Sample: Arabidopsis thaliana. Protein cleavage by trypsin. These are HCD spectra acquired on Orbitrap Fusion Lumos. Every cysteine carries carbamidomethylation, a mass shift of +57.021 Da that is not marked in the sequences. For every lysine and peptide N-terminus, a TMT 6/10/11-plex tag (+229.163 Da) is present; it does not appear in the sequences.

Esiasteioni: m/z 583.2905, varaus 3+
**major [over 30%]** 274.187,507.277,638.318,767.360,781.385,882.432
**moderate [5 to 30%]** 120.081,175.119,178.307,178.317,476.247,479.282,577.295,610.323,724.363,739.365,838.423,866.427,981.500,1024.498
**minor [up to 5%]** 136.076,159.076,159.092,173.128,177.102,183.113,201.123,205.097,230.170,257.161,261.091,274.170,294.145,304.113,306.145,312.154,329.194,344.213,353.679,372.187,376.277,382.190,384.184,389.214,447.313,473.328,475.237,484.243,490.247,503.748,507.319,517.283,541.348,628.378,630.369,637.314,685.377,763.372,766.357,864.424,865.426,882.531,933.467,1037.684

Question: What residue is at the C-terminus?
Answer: Arginine (R)

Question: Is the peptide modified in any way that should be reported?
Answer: None.

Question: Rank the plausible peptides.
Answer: GGYMEVTGFTSDVR, near certain

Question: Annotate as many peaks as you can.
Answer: F immonium (120.08) | Y immonium (136.08) | int. TG (159.08) | int. VT-CO (173.13) | y1 (175.12) | int. GF-CO (177.10) | int. VT-H2O (183.11) | int. VT (201.12) | int. GF (205.10) | cleaved tag (230.17) | y2-NH3 (257.16) | int. ME (261.09) | y2 (274.19) | int. TSD (304.11) | int. TGF (306.15) | b2 (344.21) | y6-H2O^2+ (353.68) | y3-NH3 (372.19) | y7-H2O^2+ (382.19) | y3 (389.21) | y4 (476.25) | a3 (479.28) | b3 (507.28) | y5 (577.30) | a4 (610.32) | b4 (638.32) | y6 (724.36) | a5 (739.37) | y7-H2O (763.37) | b5 (767.36) | y7 (781.39) | y8-H2O (864.42) | y8-H2O isotope (865.43) | b6 (866.43) | y8 (882.43) | y9 (981.50) | b8 (1024.50)

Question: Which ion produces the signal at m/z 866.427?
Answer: m/z 866.427 corresponds to b6, i.e. the first 6 residues (GGYMEV), charge 1+.

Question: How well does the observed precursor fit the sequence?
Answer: A theoretical m/z of 583.2889 puts the error at +2.7 ppm.